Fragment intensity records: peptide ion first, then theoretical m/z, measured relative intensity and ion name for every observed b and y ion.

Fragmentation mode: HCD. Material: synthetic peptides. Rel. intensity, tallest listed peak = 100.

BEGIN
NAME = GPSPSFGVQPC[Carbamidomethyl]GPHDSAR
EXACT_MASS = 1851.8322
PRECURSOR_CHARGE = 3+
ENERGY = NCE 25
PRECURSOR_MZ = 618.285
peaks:
155.081 <19> b2+
242.114 <25> b3+
333.188 <2> y3+
498.719 <35> y9++
562.749 <10> y10++
573.267 <6> b6+
612.283 <27> y11++
640.794 <42> y12++
714.328 <31> y13++
739.348 <4> y7+
757.844 <25> y14++
806.370 <100> y15++
849.886 <48> y16++
996.432 <38> y9+
1124.490 <6> y10+
END

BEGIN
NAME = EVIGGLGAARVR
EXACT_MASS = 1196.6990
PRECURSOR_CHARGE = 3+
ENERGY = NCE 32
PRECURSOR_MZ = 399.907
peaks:
175.119 <6> y1+
229.118 <4> b2+
274.187 <1> y2+
315.196 <4> y6++
371.738 <4> y7++
400.248 <17> y8++
428.759 <100> y9++
485.301 <43> y10++
534.835 <1> y11++
629.384 <3> y6+
856.511 <1> y9+
END

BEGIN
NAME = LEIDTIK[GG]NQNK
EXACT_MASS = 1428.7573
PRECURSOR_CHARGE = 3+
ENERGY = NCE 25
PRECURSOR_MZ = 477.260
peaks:
147.113 <8> y1+
243.134 <81> b2+
261.156 <14> y2+
356.218 <4> b3+
373.201 <20> y5++
389.214 <7> y3+
429.743 <13> y6++
471.245 <18> b4+
480.267 <23> y7++
503.257 <54> y4+
537.781 <31> y8++
572.293 <24> b5+
585.312 <25> b9++
594.323 <100> y9++
658.844 <39> y10++
685.377 <12> b6+
745.395 <63> y5+
858.479 <11> y6+
959.527 <14> y7+
1074.554 <16> y8+
END